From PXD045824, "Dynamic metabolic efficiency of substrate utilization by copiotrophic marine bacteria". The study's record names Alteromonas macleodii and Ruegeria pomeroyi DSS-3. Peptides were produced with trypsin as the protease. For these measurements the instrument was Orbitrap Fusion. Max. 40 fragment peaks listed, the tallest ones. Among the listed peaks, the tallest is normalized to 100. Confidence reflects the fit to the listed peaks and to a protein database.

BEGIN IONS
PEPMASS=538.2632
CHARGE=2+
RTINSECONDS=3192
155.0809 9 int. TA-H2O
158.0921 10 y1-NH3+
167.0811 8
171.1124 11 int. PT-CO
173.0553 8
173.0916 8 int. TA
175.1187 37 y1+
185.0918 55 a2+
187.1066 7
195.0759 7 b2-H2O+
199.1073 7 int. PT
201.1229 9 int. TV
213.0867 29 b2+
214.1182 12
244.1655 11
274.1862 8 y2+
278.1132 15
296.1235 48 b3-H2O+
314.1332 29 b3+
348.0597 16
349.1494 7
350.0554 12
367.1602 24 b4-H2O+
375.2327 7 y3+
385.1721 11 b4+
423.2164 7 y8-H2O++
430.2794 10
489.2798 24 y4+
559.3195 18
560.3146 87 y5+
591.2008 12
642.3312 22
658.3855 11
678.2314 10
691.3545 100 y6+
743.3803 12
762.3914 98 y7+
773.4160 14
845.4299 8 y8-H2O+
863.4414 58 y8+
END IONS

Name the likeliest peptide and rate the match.
DPTAMANTVR
Assignment confidence: very high
Next best: none close